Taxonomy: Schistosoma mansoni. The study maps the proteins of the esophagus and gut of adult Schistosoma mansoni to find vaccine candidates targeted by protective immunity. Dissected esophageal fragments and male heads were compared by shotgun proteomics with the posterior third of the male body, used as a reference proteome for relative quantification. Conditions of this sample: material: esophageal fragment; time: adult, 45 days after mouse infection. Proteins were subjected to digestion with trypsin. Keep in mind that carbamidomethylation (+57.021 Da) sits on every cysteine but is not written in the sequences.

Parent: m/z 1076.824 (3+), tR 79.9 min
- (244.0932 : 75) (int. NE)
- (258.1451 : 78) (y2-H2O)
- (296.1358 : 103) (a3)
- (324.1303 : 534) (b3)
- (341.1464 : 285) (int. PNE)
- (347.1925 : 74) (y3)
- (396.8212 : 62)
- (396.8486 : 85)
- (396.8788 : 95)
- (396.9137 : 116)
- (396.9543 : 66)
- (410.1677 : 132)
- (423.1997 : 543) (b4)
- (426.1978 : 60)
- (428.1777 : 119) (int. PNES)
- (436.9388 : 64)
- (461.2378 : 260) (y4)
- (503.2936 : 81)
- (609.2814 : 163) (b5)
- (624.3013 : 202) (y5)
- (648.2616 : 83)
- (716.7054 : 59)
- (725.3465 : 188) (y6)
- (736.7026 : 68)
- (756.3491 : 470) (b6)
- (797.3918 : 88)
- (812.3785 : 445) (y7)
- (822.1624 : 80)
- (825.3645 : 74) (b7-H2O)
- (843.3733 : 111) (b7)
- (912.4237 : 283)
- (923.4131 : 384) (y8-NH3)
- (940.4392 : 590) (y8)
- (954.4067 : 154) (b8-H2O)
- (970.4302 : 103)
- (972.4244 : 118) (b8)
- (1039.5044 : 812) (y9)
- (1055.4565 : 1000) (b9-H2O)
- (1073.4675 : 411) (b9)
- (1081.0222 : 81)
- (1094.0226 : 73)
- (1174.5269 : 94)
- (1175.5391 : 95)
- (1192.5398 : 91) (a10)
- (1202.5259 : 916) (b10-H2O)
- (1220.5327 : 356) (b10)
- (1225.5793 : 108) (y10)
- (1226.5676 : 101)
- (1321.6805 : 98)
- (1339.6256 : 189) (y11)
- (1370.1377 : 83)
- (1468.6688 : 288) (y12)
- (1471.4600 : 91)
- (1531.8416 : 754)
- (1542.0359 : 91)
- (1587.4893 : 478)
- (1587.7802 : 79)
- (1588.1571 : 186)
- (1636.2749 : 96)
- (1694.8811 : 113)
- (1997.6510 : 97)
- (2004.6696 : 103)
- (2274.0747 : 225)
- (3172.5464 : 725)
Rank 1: GHEVWFSETFPNESIENWVQSTYNAEK (confidence 0.99)
Modified residues: none
Calculated mass: 3227.4472 Da
Neutral mass: 3227.450 Da
Specificity: one end was not made by the enzyme